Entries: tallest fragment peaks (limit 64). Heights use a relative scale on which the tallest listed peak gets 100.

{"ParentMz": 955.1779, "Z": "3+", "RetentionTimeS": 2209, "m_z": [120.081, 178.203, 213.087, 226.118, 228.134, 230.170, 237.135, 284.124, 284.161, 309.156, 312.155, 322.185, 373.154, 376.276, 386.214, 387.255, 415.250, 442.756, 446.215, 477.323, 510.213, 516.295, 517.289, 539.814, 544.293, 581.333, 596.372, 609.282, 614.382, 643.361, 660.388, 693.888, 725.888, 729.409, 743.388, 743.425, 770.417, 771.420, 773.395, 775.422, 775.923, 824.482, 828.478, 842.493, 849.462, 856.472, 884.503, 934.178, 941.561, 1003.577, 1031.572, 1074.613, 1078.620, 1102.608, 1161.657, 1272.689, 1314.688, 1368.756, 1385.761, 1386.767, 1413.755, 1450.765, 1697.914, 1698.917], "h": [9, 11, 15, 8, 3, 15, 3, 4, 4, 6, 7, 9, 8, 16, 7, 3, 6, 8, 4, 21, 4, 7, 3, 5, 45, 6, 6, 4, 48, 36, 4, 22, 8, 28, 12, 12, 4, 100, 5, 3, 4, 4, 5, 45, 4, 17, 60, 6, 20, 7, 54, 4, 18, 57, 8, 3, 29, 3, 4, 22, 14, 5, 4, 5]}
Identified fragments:
y1 +K(+229.16) 376.276
y2 +T 477.323
y3 +H 614.382
y4 +D 729.409
y5 +I 842.493
y6 +V 941.561
y7 +H 1078.620
y7 2+ 539.814
y10 +PQM(+15.99) 1450.765
y10 2+ 725.888
y11 2+ +V 775.422
b3 +(+229.16)-GGA 415.250
b4 +E 544.293
b5 +V 643.361
b6 +Q 771.420
b7 +I 884.503
b8 +F 1031.572
b9 +A 1102.608
b11 +PD 1314.688
b12 +V 1413.755
y3-H2O 596.372
y5-H2O 824.482
y8-CH4SO 1161.657
y10-CH4SO 1386.767
y10-CH4SO 2+ 693.888
y13-CH4SO 1697.914
a3 387.255
a4 516.295
a6 743.425
a8 1003.577
a9 1074.613
a12 1385.761
int. PD 213.087
int. PQ 226.118
int. VQ 228.134
int. HV 237.135
int. APD 284.124
int. PDV 312.155
int. PQM(+15.99) 373.154
int. PQM(+15.99)H 510.213
int. PQM(+15.99)HV 609.282
immonium F 120.081
cleaved tag 230.170
y11 2+ 13C 775.923
y13-CH4SO 13C 1698.917
Best hit: (+229.16)-GGAEVQIFAPDVPQM(+15.99)HVIDHTK(+229.16) - 0.99
PTMs: a TMT 6/10/11-plex tag on the N-terminus, oxidation on M15 and a TMT 6/10/11-plex tag on K22 | Calculated monoisotopic mass: 2862.5104 Da | Error: +0.5 ppm | Share of listed intensity explained: 87% | Cleavages seen: 16 of 21 | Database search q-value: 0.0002 | Observed mass: 2862.512 Da

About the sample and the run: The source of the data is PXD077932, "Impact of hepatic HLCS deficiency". Material from Mus musculus was analysed. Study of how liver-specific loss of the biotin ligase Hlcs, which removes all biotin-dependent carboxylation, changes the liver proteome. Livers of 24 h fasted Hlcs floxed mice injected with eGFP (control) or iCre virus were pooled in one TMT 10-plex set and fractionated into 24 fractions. Recorded for this sample: run type: fraction series; material: liver; genotype: Hlcs floxed; time: 24 h fasted; tmt mix: eGFP-injected control and iCre-injected Hlcs liver knockout; fraction: 1. Proteins were digested with trypsin. Instrument: Orbitrap Fusion Lumos (fragmentation by HCD).